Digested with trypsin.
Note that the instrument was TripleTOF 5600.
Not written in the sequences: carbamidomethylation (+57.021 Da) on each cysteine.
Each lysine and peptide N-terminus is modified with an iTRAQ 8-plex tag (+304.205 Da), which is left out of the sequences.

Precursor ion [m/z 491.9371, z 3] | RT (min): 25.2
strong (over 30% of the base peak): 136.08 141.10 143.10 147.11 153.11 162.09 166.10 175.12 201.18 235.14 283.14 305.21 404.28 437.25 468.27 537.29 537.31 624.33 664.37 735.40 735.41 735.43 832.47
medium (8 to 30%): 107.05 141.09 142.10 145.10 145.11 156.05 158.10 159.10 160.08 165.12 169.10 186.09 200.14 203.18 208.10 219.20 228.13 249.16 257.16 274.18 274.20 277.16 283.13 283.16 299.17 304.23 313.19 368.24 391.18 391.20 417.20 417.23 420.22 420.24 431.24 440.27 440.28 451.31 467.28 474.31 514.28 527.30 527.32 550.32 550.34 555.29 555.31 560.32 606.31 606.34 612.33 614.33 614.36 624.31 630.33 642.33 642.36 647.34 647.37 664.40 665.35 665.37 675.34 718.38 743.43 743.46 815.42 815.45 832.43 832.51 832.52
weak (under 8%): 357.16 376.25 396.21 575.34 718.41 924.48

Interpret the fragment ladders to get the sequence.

The precursor ion (m/z 491.9371, charge 3+) has a neutral mass of 1472.789 Da.

Here is the y series, read from the C-terminus and starting from water plus a proton (19.018):
y1 175.12: +156.10 = R
y3 437.25: +262.13 = a gap that fits V + Y (order open)
y4 550.34: +113.09 = L/I
y5 664.37: +114.03 = N
y6 735.41: +71.04 = A
y7 832.47: +97.06 = P
Going from the last y ion to the whole peptide (MH+): 641.33 = an unresolved gap

b ions read from the N-terminal end; the starting point is a proton (1.007):
b1 468.27: +467.26 = Y with the terminal +304.21
b2 555.31: +87.04 = S
b3 642.33: +87.02 = S
b(n) 924.48: +282.15 = an unresolved gap

These steps get as far as YSSPANL[gap 262.13]R, leaving the gaps open. I and L are not distinguished.

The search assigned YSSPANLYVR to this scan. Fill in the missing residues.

262.13: YV, 262.132 by calculation
Its calculated mass is 1472.793 Da, and the precursor gives 1472.789.

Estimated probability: 99%
Marked peaks: y_1 = 175.12 | y_3 = 437.25 | y_4 = 550.34 | y_5 = 664.37 | y_6 = 735.41 | y_7 = 832.47 | b_1 = 468.27 | b_2 = 555.31 | b_3 = 642.33 | b_6 = 924.48 | y_2-17 = 257.16 | y_3-17 = 420.22 | y_5-17 = 647.34 | y_6-17 = 718.38 | y_7-17 = 815.45 | b_2-18 = 537.29 | b_3-18 = 624.33 | a_1 = 440.28 | a_2 = 527.30 | int PAN = 283.14 | int ANL = 299.17 | imm. Y = 136.08 | cleaved tag = 305.21